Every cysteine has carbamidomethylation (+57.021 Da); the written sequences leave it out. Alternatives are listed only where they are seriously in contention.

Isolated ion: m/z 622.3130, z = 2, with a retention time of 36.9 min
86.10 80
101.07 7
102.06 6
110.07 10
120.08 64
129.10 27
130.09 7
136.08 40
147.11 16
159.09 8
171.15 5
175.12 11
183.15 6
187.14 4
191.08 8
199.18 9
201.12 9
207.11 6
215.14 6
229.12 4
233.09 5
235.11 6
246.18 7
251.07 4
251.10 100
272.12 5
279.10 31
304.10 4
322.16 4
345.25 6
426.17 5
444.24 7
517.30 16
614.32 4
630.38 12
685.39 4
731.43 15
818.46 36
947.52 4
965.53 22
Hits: {"DYFSTIGDVVK": "99%"}
PTMs: none | Elemental formula: C57H86N12O19 | Theoretical neutral mass: 1242.6132 Da | Explained intensity: 82% | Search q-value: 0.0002 | Precursor neutral mass: 1242.611 Da | Order taken from the database: D1-Y2, G7-D8
Ion assignments:
86.10 80 imm. L/I
101.07 7 unassigned
102.06 6 unassigned
110.07 10 unassigned
120.08 64 imm. F
129.10 27 y1-H2O
130.09 7 y1-NH3
136.08 40 imm. Y
147.11 16 y1
159.09 8 unassigned
171.15 5 unassigned
175.12 11 unassigned
183.15 6 unassigned
187.14 4 internal TI-CO
191.08 8 unassigned
199.18 9 unassigned
201.12 9 unassigned
207.11 6 internal FS-CO
215.14 6 internal TI
229.12 4 unassigned
233.09 5 unassigned
235.11 6 internal FS
246.18 7 y2
251.07 4 unassigned
251.10 100 a2
272.12 5 internal GDV
279.10 31 b2
304.10 4 unassigned
322.16 4 unassigned
345.25 6 y3
426.17 5 b3
444.24 7 unassigned
517.30 16 y5
614.32 4 unassigned
630.38 12 y6
685.39 4 unassigned
731.43 15 y7
818.46 36 y8
947.52 4 y9-H2O
965.53 22 y9

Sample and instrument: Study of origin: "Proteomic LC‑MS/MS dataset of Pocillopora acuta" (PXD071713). This one is from Pocillopora acuta. Sample details: material: whole larvae (pool of 10); time: stage 4 settler. Cleavage enzyme: trypsin. The instrument was Q Exactive HF, and the fragmentation method was HCD.